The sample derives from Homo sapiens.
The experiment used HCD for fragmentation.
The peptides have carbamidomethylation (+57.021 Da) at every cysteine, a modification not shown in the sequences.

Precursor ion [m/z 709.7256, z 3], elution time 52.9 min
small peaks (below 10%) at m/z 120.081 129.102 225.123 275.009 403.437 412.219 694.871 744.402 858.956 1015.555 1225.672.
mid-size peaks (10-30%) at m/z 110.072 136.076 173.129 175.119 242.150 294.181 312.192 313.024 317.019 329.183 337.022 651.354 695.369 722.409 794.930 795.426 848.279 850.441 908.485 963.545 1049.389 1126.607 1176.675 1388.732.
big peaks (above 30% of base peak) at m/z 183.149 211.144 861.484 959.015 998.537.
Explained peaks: 175.12: y1; 651.35: y5; 861.48: y7; 998.54: y8; 1126.61: y9; 1225.67: y10; 1388.73: y11; 694.87: y11^2; 744.40: y12^2; 794.93: y13^2; 858.96: y14^2; 908.49: y15^2; 959.02: y16^2; 1015.56: y17^2; 211.14: b2; 312.19: b3; 850.44: y14-NH3^2; 294.18: b3-H2O; 722.41: b7-NH3; 183.15: a2; 329.18: int(TVQ); 110.07: imm H; 120.08: imm F; 136.08: imm Y; 795.43: y13^2 13C
Proposed sequence: PITVQTVYVQHPITFLDR 0.99
Intensity explained: 75%; Backbone bonds with an ion: 13 of 17; From protein: Lipopolysaccharide-induced tumor necrosis factor-alpha factor (LITAF, Q99732); Stretches of unproven order: P12-I13, T14-D17